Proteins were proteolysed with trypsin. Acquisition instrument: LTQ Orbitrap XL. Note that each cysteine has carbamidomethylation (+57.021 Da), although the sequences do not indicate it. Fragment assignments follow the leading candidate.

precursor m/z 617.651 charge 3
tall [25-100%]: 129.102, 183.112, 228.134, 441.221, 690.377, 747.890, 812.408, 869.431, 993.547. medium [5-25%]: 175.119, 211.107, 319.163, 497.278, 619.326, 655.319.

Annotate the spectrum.
y1 175.12
y3 441.22
y5 655.32
y8 993.55
y8²⁺ 497.28
y12²⁺ 690.38
y13²⁺ 747.89
y14²⁺ 812.41
y15²⁺ 869.43
b2 228.13
b2-NH3 211.11

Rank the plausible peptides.
* LNEDSNGKPLKVDHER | 99%

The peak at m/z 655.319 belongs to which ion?
The ion at m/z 655.319 is y5, corresponding to the last 5 residues (VDHER), charge 1+.

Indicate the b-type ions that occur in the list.
b2.

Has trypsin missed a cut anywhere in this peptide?
1 left uncut: after K11.